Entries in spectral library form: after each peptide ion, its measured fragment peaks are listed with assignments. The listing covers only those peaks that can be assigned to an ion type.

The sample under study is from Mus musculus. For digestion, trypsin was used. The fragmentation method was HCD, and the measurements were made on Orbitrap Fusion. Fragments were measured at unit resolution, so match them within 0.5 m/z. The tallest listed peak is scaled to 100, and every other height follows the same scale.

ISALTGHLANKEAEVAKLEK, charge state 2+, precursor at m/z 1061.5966
129.1, 28 (y1-H2O) / 244.2, 15 (a3) / 272.2, 15 (b3)
385.2, 15 (b4) / 389.3, 15 (y3) / 499.3, 60 (y4-H2O)
500.3, 12 (y4-H2O 13C) / 517.4, 12 (y4) / 588.4, 18 (y5)
680.4, 27 (b7) / 790.4, 16 (y14^2+) / 793.5, 22 (b8)
867.7, 38 (b17^2+) / 887.6, 17 (y8) / 924.3, 71 (b18^2+)
988.8, 100 (b19^2+) / 1052.5, 76 (precursor-H2O^2+) / 1106.6, 13 (b11)
1329.8, 25 (y12)
Estimated probability: 99%

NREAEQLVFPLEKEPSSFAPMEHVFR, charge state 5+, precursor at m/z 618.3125
120.2, 31 (imm(F)) / 136.1, 47 (b2^2+) / 301.1, 21 (b5^2+)
421.3, 37 (y3) / 458.4, 100 (y7^2+) / 471.2, 21 (b4)
558.4, 22 (y4) / 600.2, 35 (b5) / 667.7, 43 (y17^3+)
687.4, 31 (y5) / 728.4, 66 (b6) / 841.5, 60 (b7)
915.5, 84 (y7) / 916.5, 46 (y7 13C) / 940.5, 31 (b8)
Estimated probability: 99%

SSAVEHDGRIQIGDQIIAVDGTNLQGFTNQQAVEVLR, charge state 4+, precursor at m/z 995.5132
175.2, 23 (y1 or b2) / 288.2, 25 (y2) / 387.3, 18 (y3)
516.3, 49 (y4) / 615.4, 20 (y5) / 631.3, 15 (b18^3+)
686.5, 30 (y6) / 687.5, 13 (y6 13C) / 733.4, 14 (b14^2+)
797.6, 57 (b15^2+) / 814.6, 24 (y7) / 830.9, 50 (b24^3+)
854.1, 91 (b16^2+) / 892.6, 22 (b26^3+) / 910.7, 89 (b17^2+)
946.2, 100 (b18^2+) / 1053.3, 51 (b20^2+) / 1056.7, 34 (y9)
1057.7, 22 (y9 13C) / 1081.7, 22 (b21^2+) / 1123.3, 25 (b22-H2O^2+)
1132.3, 14 (b22^2+) / 1157.7, 45 (y10) / 1158.7, 27 (y10 13C)
1189.3, 64 (b23^2+) / 1304.7, 16 (y11) / 1310.0, 27 (b25^2+)
1338.4, 16 (b26^2+) / 1361.8, 45 (y12) / 1362.8, 35 (y12 13C)
Estimated probability: 99%